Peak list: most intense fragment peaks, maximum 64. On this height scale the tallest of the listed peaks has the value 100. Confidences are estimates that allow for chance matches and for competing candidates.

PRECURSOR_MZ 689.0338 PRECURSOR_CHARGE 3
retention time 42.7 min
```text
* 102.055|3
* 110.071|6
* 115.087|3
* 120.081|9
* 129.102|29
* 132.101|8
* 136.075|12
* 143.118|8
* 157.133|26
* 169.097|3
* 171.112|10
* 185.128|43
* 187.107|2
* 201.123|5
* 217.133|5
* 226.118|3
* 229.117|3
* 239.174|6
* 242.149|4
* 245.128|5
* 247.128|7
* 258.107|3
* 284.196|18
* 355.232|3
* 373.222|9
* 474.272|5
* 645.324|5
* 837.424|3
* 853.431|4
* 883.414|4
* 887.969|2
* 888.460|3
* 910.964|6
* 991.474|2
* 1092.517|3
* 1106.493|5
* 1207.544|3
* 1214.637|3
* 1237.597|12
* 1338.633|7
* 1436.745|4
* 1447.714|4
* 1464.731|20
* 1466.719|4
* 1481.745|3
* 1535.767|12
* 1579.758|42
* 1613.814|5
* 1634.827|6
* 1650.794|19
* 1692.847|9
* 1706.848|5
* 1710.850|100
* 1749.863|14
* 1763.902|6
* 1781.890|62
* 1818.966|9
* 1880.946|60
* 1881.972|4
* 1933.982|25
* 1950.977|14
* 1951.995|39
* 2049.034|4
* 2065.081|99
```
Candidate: IAVAPFKTPKEKEESYDL
Est. probability: 0.99
Modified residues: none
Formula: C95H149N21O30
Calculated mass: 2064.0779 Da
Error: +0.8 ppm
Protein's organism: Mus musculus
Order not shown by the fragments: P9-Y16
Labelled peaks:
132.101: y1
247.128: y2
1237.597: y10
1338.633: y11
1466.719: y12
1613.814: y13
1710.850: y14
1781.890: y15
1880.946: y16
1951.995: y17
185.128: b2
284.196: b3
355.232: b4
1818.966: b16
1933.982: b17
229.117: y2-H2O
1692.847: y14-H2O
157.133: a2
2065.081: precursor
143.118: internal AV-CO
169.097: internal AP
171.112: internal AV
217.133: internal PF-CO
242.149: internal AVA
245.128: internal PF
373.222: internal PFK
474.272: internal PFKT
102.055: immonium E
120.081: immonium F
136.075: immonium Y

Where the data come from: Sample organism: Mus musculus. Sample details: extract: 80% acetonitrile supernatant, HLB solid phase extraction, reduced and alkylated peptides. Digestion: none; peptides measured without protease treatment. Recorded on Q Exactive.